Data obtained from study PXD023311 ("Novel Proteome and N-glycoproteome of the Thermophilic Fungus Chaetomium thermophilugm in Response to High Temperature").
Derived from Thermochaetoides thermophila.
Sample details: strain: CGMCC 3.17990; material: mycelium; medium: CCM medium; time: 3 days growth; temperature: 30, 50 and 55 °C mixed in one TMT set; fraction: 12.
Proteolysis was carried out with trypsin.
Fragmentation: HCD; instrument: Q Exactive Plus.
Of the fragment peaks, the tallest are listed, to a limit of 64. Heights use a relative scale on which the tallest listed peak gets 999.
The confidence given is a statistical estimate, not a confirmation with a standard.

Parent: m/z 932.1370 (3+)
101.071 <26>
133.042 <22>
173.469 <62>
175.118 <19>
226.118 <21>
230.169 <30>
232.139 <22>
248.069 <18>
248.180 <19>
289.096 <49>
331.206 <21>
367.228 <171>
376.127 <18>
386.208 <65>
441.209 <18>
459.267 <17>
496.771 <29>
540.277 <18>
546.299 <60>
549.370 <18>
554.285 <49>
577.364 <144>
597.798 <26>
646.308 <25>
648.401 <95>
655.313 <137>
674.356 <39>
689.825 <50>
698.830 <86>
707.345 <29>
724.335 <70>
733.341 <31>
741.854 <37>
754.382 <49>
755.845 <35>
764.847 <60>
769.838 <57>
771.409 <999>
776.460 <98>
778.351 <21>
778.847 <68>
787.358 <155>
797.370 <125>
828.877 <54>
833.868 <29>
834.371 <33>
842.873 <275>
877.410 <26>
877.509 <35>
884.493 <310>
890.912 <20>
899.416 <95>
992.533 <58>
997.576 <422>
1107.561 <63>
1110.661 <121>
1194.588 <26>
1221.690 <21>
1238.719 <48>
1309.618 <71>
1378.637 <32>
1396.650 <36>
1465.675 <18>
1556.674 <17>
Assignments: 101.071 = Q immonium; 133.042 = C(cam) immonium; 175.118 = y1; 226.118 = internal PQ; 230.169 = cleaved tag; 232.139 = y2; 248.069 = internal SC[+57.0215]; 289.096 = internal C[+57.0215]Q; 331.206 = y3; 367.228 = b1; 376.127 = internal SC[+57.0215]Q; 386.208 = y7²⁺; 441.209 = internal PQSQ; 459.267 = y4; 496.771 = b7²⁺; 540.277 = internal PQSQV; 546.299 = y5; 549.370 = a3; 554.285 = b8²⁺; 577.364 = b3; 597.798 = b9²⁺; 646.308 = b10-H2O²⁺; 648.401 = b4; 655.313 = b10²⁺; 674.356 = y6; 689.825 = b11-H2O²⁺; 698.830 = b11²⁺; 754.382 = y7-NH3; 769.838 = b12-H2O²⁺; 771.409 = y7; 776.460 = b5; 778.847 = b12²⁺; 833.868 = b13-H2O²⁺; 834.371 = b13-H2O²⁺ iso1; 842.873 = b13²⁺; 877.509 = b6; 884.493 = y8; 899.416 = b14²⁺; 992.533 = b7; 997.576 = y9; 1107.561 = b8; 1110.661 = y10; 1194.588 = b9; 1221.690 = y11-NH3; 1238.719 = y11; 1309.618 = b10; 1378.637 = b11-H2O; 1396.650 = b11; 1556.674 = b12
Leading candidate: [+229.1629]-HPIAQTN[+0.9840]DSDSC[+57.0215]QIIIPQSQVGR [99%]
Error: -1.0 ppm; Matched intensity: 85%; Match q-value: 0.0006; Species: Chaetomium thermophilum